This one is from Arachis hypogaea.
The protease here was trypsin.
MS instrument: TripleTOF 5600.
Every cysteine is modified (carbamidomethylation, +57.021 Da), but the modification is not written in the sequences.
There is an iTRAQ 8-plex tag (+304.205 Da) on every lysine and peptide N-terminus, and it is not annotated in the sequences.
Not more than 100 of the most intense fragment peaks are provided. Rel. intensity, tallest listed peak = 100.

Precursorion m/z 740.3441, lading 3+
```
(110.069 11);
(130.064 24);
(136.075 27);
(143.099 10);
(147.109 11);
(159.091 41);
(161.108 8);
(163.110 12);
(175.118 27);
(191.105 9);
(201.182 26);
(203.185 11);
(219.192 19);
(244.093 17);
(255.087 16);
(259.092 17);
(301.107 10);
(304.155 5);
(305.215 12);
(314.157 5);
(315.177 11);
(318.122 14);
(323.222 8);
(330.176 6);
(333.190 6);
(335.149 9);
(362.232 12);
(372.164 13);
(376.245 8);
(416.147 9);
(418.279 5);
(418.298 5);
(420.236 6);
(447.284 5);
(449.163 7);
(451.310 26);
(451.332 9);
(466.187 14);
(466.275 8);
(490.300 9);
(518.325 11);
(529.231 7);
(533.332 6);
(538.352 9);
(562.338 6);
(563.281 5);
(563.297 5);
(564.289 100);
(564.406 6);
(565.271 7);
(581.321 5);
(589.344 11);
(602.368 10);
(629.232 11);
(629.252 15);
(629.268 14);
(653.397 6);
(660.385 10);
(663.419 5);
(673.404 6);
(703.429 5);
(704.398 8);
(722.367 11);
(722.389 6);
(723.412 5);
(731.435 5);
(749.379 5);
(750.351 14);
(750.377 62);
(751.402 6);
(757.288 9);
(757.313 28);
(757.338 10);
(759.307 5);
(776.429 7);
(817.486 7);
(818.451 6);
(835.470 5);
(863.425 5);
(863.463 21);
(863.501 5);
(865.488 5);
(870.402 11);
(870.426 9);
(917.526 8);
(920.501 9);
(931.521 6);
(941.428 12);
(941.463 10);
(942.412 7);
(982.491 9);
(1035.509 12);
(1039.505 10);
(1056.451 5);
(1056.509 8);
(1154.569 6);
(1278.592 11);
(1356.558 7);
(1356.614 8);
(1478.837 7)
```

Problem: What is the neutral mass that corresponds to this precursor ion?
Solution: 2218.010 Da. Working: subtract the proton mass 1.00728 from the m/z, then multiply by 3.

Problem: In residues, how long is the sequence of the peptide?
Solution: Residues: 16.

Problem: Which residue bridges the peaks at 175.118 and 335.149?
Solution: The separation is 160.031, consistent with cysteine (C) with carbamidomethylation at residue mass 160.031.

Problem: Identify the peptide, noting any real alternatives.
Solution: GSDWLGDQDAIQYMCR
How sure: very strong, 99%

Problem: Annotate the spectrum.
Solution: 564.29 is b3, 750.38 is b4, 159.09 is imm(W), 757.31 is y5, 136.08 is imm(Y), 175.12 is y1, 863.46 is b5, 629.25 is y4, 466.19 is y3, 318.12 is y2-NH3, 941.43 is y7, 362.23 is b1, 1035.51 is b7, 1278.59 is b9, 870.40 is y6, 335.15 is y2, 1356.56 is y11, 449.16 is y3-NH3, 1056.45 is y8

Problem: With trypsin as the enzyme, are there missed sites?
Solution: None.

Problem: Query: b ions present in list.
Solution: b1, b3, b4, b5, b7 and b9.